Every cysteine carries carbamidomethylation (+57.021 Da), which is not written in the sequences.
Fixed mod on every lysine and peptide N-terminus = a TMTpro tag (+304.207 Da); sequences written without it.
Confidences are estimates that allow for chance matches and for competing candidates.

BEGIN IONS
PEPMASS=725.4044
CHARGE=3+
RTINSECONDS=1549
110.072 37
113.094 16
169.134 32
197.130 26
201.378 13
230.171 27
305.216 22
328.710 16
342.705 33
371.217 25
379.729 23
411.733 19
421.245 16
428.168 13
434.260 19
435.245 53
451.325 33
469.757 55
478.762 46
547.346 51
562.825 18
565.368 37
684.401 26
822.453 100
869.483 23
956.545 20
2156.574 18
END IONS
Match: ELHGQSPVVTPCNK
Conf.: very high, 99%
Theoretical neutral mass: 2173.1811 Da; Bond coverage: 9 of 13; Protein: Cleavage and polyadenylation specificity factor subunit 6 (Cpsf6, Q6NVF9); Protein positions: 148-161; Organism: Mus musculus
Fragment ions: immonium H 110.072, PV-CO internal 169.134, PV internal 197.130, cleaved tag 305.216, b3++ 342.705, b4++ 371.217, y4++ 411.733, b1+ 434.260, b5++ 435.245, y1+ 451.325, b6-H2O++ 469.757, b6++ 478.762, b2+ 547.346, y2+ 565.368, b3+ 684.401, y4+ 822.453, b5+ 869.483

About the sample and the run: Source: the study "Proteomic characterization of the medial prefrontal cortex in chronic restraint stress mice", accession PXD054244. The biological source of the sample is Mus musculus. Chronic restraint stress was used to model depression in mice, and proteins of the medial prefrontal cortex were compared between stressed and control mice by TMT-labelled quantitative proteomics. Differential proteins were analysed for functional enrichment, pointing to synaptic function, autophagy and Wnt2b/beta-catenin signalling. Sample conditions: material: medial prefrontal cortex. Peptides were generated by digestion with trypsin. Measured on Orbitrap Fusion Lumos.